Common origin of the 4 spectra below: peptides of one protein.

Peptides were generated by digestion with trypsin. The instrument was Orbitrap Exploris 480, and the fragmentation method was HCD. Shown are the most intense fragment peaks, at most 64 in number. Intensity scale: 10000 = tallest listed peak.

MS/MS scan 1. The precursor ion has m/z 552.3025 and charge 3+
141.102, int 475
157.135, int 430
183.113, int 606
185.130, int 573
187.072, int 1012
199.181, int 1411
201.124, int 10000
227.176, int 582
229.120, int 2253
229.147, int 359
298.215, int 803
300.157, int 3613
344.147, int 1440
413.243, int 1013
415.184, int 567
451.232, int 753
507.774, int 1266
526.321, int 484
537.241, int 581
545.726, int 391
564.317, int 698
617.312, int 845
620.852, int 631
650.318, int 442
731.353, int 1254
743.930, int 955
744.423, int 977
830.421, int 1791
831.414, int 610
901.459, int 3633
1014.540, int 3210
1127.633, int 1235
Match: DLDALIIAVNHDAFK (0.99)
Interpreted peaks:
mz,ion
157.135,AL-CO internal
183.113,y3²⁺
185.130,AL internal
187.072,DA internal
199.181,LI-CO internal
201.124,a2
227.176,LI internal
229.120,b2
298.215,ALI internal
300.157,LDA internal
344.147,b3
413.243,LDAL internal
415.184,b4
451.232,y8²⁺
507.774,y9²⁺
564.317,y10²⁺
617.312,y5
620.852,y11²⁺
731.353,y6
830.421,y7
901.459,y8
1014.540,y9
1127.633,y10

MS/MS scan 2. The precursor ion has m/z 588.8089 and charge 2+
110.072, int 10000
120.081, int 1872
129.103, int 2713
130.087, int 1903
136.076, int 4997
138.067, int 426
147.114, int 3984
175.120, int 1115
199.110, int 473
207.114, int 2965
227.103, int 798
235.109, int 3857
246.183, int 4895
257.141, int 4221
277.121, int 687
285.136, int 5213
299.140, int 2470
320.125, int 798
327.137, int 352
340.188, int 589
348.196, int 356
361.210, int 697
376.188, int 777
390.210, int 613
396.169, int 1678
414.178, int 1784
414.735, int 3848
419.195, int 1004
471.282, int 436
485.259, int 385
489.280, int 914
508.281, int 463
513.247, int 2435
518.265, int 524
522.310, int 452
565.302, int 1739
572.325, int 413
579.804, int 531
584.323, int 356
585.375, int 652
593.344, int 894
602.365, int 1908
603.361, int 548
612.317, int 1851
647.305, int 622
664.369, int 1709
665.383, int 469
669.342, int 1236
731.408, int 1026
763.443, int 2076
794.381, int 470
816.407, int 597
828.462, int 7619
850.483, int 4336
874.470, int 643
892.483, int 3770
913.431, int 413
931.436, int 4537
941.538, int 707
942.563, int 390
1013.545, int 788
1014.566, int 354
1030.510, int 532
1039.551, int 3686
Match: HFEVVGFDVK (0.99)
Interpreted peaks:
mz,ion
110.072,immonium H
120.081,immonium F
129.103,y1-H2O
130.087,y1-NH3
147.114,y1
246.183,y2
257.141,a2
277.121,FE internal
285.136,b2
320.125,GFD internal
361.210,y3
376.188,FEV internal
396.169,b3-H2O
414.178,b3
419.195,VGFD internal
508.281,y4
513.247,b4
565.302,y5
579.804,p-H2O²⁺
584.323,a5
612.317,b5
664.369,y6
669.342,b6
763.443,y7
816.407,b7
874.470,y8-H2O
892.483,y8
913.431,b8-H2O
931.436,b8
1030.510,b9
1039.551,y9

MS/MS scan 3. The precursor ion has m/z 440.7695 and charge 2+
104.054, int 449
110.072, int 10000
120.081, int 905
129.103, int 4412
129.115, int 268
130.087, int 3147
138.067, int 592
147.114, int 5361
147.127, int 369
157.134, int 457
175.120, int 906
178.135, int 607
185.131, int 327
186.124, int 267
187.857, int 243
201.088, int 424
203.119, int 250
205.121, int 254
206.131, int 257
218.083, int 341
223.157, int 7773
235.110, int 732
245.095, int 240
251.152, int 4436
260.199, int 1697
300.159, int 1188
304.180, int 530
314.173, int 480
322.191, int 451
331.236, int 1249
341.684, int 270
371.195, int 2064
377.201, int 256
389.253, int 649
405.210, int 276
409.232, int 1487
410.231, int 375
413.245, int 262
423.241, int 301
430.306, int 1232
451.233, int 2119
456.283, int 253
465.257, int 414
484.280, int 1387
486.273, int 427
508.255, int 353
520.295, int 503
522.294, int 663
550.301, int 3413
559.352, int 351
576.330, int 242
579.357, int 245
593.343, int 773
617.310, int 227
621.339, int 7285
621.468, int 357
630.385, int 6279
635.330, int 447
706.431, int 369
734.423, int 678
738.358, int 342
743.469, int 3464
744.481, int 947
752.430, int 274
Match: HIAEVAIK (0.99)
Interpreted peaks:
mz,ion
110.072,immonium H
129.103,y1-H2O
130.087,y1-NH3
147.114,y1
157.134,IA-CO internal
185.131,IA internal
201.088,AE internal
223.157,a2
251.152,b2
260.199,y2
300.159,AEV internal
304.180,b3-H2O
314.173,IAE internal
322.191,b3
331.236,y3
371.195,AEVA internal
413.245,IAEV internal
423.241,a4
430.306,y4
451.233,b4
550.301,b5
559.352,y5
593.343,a6
621.339,b6
630.385,y6
706.431,a7
734.423,b7
743.469,y7

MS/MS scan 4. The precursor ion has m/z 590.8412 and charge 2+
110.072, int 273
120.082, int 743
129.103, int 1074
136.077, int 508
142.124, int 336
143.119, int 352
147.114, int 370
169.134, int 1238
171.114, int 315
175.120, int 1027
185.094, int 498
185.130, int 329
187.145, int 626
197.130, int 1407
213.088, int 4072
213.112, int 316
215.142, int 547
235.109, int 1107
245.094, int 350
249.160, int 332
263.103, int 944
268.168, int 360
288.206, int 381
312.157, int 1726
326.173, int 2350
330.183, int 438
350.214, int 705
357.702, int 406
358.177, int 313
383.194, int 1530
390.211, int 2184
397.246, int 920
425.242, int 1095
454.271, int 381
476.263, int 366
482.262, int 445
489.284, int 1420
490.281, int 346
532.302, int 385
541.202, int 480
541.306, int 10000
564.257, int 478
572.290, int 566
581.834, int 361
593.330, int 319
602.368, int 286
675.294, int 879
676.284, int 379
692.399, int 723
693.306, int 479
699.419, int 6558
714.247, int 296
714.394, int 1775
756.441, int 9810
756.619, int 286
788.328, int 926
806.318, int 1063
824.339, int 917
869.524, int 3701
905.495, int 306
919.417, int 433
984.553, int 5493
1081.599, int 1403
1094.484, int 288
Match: VPDLGPLVGASR (0.99)
Interpreted peaks:
mz,ion
143.119,LG-CO internal
169.134,a2
171.114,LG internal
175.120,y1
185.094,PD-CO internal
197.130,b2
213.088,PD internal
268.168,LGP internal
312.157,b3
326.173,PDL internal
350.214,y7²⁺
383.194,PDLG internal
390.211,y4
397.246,a4
425.242,b4
454.271,a5
482.262,b5
489.284,y5
532.302,y11-H2O²⁺
541.306,y11²⁺
581.834,p-H2O²⁺
593.330,PDLGPL internal
602.368,y6
692.399,b7
699.419,y7
756.441,y8
869.524,y9
984.553,y10
1081.599,y11

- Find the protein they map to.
  Nucleotide sugar dehydrogenase (C3Y92_04080, A0A4V0YQI9, Solidesulfovibrio carbinolicus).

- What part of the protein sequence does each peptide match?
  HFEVVGFDVK (33-42), VPDLGPLVGASR (97-108), HIAEVAIK (300-307), DLDALIIAVNHDAFK (382-396).

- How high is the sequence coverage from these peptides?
  10% coverage, from 45 of 437 residues.